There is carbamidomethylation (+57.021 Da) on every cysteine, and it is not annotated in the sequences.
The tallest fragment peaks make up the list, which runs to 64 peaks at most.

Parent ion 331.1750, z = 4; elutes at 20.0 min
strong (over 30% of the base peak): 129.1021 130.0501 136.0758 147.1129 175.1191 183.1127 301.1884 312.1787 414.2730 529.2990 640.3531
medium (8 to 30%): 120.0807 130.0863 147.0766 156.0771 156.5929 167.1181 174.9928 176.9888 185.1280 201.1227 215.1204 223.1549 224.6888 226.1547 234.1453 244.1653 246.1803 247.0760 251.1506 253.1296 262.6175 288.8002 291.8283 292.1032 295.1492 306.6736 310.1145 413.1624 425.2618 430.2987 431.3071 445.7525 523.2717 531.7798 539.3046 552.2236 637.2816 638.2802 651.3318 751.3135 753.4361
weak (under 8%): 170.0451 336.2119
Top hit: KMGDHLTNLHR
Chance of being right: 0.99
Modifications: none
Formula: C55H92N20O16S
Share of listed intensity explained: 30%
Backbone bonds with an ion: 8 of 10
From protein: Ferritin light chain (FTL, P02792)
Protein positions: 144-154
Precursor neutral mass: 1320.671 Da
Order taken from the database: K1-M2, G3-D4
Annotation: 175.1191: y1, 312.1787: y2, 156.5929: y2^2, 425.2618: y3, 539.3046: y4, 640.3531: y5, 753.4361: y6, 445.7525: y7^2, 531.7798: y9^2, 295.1492: y2-17, 552.2236: b5-17, 310.1145: internal-GDH

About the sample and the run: Source species: Homo sapiens. Conditions of this sample: material: subcutaneous abdominal adipose tissue; clinical group: morbid obesity; time: baseline (at surgery). Peptides were produced with trypsin as the protease. Which instrument and fragmentation? Q Exactive HF and HCD.